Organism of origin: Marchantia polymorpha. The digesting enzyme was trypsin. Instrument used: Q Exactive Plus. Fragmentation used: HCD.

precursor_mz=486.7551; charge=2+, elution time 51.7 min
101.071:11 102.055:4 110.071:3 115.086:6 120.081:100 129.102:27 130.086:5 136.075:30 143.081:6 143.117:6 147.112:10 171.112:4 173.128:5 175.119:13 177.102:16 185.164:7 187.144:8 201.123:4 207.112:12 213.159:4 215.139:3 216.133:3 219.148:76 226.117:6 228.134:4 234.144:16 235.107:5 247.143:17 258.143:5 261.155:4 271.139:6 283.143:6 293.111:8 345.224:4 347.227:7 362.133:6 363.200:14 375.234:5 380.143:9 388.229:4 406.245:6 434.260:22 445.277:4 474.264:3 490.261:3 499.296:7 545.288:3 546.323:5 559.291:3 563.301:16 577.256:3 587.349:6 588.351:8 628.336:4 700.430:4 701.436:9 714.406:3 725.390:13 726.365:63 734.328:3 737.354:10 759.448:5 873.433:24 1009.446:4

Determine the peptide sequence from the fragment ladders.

The 2+ precursor ion, m/z 486.7551, has neutral mass 971.496 Da.

Beginning at water plus a proton (19.018), read the y ions from the C-terminus:
y1 147.112: +128.094 = K
y2 234.144: +87.032 = S
y3 347.227: +113.083 = L/I
y4 434.260: +87.033 = S
y5 563.301: +129.041 = E
y6 726.365: +163.064 = Y
y7 873.433: +147.068 = F
Between the last y ion and the whole peptide (MH+): 99.07 = V

This spectrum was matched to VFYESLSK, which has a computed mass of 971.496 Da. The steps do not tell L from I, so the letters chosen there are not shown by the ladders.

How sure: 99%
Peak labels:
  102.055 imm. E
  120.081 imm. F
  129.102 y1-H2O
  130.086 y1-NH3
  136.075 imm. Y
  147.112 y1
  173.128 internal-SL-CO
  201.123 internal-SL
  216.133 y2-H2O
  219.148 a2
  234.144 y2
  247.143 b2
  293.111 internal-YE
  347.227 y3
  362.133 internal-YES-H2O
  380.143 internal-YES
  434.260 y4
  545.288 y5-H2O
  563.301 y5
  726.365 y6
  873.433 y7
Probably mixed in: AAQIIEGIR/2 at m/z 485.79, with b2 143.081, y1 175.119, b3 271.139, y3 345.224, y4 474.264, y5 587.349, y6 700.430